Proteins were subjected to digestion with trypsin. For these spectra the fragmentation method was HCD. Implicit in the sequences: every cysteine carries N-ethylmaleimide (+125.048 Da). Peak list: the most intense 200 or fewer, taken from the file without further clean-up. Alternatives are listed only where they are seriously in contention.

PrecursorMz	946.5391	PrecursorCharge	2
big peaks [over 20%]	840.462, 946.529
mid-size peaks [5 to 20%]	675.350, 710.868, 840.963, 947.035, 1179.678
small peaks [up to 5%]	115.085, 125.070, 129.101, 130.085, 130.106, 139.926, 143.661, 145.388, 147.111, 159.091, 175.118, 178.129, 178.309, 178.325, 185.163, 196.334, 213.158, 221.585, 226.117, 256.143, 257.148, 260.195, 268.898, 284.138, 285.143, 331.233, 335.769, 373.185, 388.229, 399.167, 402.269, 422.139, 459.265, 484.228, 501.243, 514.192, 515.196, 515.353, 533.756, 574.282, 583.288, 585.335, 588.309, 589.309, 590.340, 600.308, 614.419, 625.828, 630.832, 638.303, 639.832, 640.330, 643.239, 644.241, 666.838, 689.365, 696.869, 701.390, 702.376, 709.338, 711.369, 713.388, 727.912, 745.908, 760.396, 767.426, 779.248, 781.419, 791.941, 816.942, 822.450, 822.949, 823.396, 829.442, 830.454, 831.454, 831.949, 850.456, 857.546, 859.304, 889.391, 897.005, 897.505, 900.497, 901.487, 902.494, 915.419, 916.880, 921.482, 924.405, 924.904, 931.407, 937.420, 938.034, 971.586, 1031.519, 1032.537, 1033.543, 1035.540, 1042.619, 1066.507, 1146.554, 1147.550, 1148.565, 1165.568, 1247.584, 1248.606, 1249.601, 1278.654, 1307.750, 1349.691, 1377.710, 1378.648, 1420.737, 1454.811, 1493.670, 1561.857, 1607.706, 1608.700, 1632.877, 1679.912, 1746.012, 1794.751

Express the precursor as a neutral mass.
It comes to 1891.064 Da, via (m/z − 1.00728) × 2.

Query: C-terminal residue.
Lysine (K).

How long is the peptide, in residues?
A total of 18 residues.

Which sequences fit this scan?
{"VIPQFQHANGSVVLAAIK": "99%"}

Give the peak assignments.
129.101	y1-18
130.085	y1-17
147.111	y1
185.163	a2
213.158	b2
226.117	PQ internal
260.195	y2
331.233	y3
373.185	PQF internal
402.269	y4
484.228	FQHA internal
501.243	PQFQ internal
515.353	y5
585.335	b5
590.340	y12(2+)
614.419	y6
630.832	b12-18(2+)
638.303	PQFQH internal
639.832	b12(2+)
640.330	b12(2+) iso1
689.365	b13(2+)
709.338	PQFQHA internal
713.388	b6
727.912	y14(2+)
745.908	b14(2+)
781.419	b15(2+)
791.941	y15(2+)
816.942	b16(2+)
831.454	y16-18(2+)
831.949	y16-17(2+)
840.462	y16(2+)
840.963	y16(2+) iso1
850.456	b7
857.546	y9
897.005	y17(2+)
897.505	y17(2+) iso1
921.482	b8
938.034	prec-17(2+)
971.586	y10
1035.540	b9
1042.619	y11
1179.678	y12
1278.654	b12
1307.750	y13
1377.710	b13
1454.811	y14
1561.857	b15
1632.877	b16
1679.912	y16

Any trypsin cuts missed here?
Zero.